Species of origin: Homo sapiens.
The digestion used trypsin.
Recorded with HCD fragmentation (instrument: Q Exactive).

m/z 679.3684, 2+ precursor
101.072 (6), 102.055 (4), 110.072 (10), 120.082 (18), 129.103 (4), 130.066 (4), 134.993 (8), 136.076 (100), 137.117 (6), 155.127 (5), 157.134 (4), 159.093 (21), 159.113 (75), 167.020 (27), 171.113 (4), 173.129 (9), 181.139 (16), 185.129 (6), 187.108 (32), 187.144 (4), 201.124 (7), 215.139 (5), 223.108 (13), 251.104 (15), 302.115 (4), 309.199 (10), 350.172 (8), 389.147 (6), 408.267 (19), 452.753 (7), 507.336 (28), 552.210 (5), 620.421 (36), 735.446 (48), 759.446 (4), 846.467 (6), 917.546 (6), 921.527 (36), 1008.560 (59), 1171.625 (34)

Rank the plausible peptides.
SVYSWDIVVQR[+6.0201], almost certain, 99%

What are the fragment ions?
181.139 [y1] | 309.199 [y2] | 408.267 [y3] | 507.336 [y4] | 620.421 [y5] | 735.446 [y6] | 921.527 [y7] | 1008.560 [y8] | 1171.625 [y9] | 187.108 [b2] | 350.172 [b3] | 452.753 [y7-NH3 2+] | 159.113 [a2] | 223.108 [int. YS-CO] | 251.104 [int. YS] | 302.115 [int. WD] | 389.147 [int. SWD] | 552.210 [int. YSWD] | 101.072 [imm(Q)] | 136.076 [imm(Y)] | 159.093 [imm(W)]

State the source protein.
Eukaryotic translation initiation factor 3 subunit D (EIF3D, O15371), residues 261 to 271.

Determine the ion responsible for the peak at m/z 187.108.
m/z 187.108 = b2; the first 2 residues (SV), charge 1+.

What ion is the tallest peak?
That peak, m/z 136.076, is imm(Y): the immonium ion of tyrosine.